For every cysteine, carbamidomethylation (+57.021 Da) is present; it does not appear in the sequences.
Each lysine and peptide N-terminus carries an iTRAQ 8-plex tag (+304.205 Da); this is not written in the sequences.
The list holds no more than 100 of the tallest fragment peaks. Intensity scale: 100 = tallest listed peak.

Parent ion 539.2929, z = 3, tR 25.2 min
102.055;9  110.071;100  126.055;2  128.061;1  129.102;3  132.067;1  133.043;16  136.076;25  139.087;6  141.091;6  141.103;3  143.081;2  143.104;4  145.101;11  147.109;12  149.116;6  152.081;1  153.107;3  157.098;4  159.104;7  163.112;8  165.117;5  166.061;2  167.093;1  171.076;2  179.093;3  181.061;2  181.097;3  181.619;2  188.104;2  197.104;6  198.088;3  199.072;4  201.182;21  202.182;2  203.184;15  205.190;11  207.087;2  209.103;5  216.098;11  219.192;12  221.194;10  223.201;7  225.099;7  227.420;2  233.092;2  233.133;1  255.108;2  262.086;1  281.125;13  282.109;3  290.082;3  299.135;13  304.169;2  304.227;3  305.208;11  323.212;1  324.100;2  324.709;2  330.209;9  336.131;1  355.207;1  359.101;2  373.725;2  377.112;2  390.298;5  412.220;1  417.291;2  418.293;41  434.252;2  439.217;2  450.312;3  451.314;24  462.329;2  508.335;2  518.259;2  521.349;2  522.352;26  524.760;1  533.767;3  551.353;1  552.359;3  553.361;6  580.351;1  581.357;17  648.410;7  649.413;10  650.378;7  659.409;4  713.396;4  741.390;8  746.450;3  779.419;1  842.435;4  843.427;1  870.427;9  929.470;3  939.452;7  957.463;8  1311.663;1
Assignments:
- y1, 451.314
- y2, 522.352
- y3, 659.409
- y3²⁺, 330.209
- y4, 746.450
- y4²⁺, 373.725
- y6²⁺, 518.259
- b1, 418.293
- b2, 581.357
- b3, 741.390
- b4, 870.427
- b5, 957.463
- b5-H2O, 939.452
- a1, 390.298
- a2, 553.361
- a3, 713.396
- a4, 842.435
- a5, 929.470
- SH-CO internal, 197.104
- SH-H2O internal, 207.087
- HA internal, 209.103
- SH internal, 225.099
- YC internal, 324.100
- CES-H2O internal, 359.101
- CES internal, 377.112
- imm(E), 102.055
- imm(H), 110.071
- imm(C(cam)), 133.043
- imm(Y), 136.076
- tag ion, 305.208
Putative IDs:
1) LYCESHAK | very strong
Modified residues: only the fixed ones; Formula: C57[13C]14H114N18[15N]2O20S; Calculated mass: 1614.8649 Da; Precursor mass error: -5.0 ppm; Protein match: PDZ and LIM domain protein 4 (PDLIM4, A0A452E8Y9); Taxon: Capra hircus; Precursor neutral mass: 1614.857 Da; Order not shown by the fragments: none

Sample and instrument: Sample from Capra hircus. Cleaved with trypsin. Instrument of acquisition: Q Exactive HF.